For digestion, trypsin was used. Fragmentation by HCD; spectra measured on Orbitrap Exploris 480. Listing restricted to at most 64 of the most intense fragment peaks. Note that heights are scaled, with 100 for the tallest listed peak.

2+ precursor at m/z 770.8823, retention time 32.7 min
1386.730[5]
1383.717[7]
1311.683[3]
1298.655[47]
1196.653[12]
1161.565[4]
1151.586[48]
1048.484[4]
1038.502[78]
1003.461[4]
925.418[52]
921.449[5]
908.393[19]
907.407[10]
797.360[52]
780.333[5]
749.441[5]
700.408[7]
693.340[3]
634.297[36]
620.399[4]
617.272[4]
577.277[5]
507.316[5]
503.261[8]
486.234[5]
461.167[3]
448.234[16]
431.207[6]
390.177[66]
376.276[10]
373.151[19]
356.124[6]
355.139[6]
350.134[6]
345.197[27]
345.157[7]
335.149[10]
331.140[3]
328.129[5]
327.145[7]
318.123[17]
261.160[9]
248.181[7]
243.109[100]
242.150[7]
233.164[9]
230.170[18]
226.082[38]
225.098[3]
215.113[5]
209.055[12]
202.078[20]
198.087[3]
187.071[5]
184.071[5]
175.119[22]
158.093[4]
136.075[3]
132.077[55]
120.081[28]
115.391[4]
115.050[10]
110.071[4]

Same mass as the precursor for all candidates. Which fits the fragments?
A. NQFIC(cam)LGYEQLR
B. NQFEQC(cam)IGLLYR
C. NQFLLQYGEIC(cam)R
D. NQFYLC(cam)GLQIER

NQFLLQYGEIC(cam)R, choice C.

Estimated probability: 99%
Annotation:
  120.081 immonium F
  136.075 immonium Y
  158.093 y1-NH3
  175.119 y1
  187.071 internal GE
  215.113 a2
  225.098 b2-H2O
  226.082 b2-NH3
  233.164 internal FL-CO
  242.150 internal LQ
  243.109 b2
  261.160 internal FL
  318.123 y2-NH3
  335.149 y2
  350.134 internal YGE
  373.151 b3-NH3
  390.177 b3
  431.207 y3-NH3
  448.234 y3
  486.234 b4-NH3
  503.261 b4
  577.277 y4
  617.272 y5-NH3
  634.297 y5
  780.333 y6-NH3
  797.360 y6
  907.407 y7-H2O
  908.393 y7-NH3
  925.418 y7
  1038.502 y8
  1151.586 y9
  1298.655 y10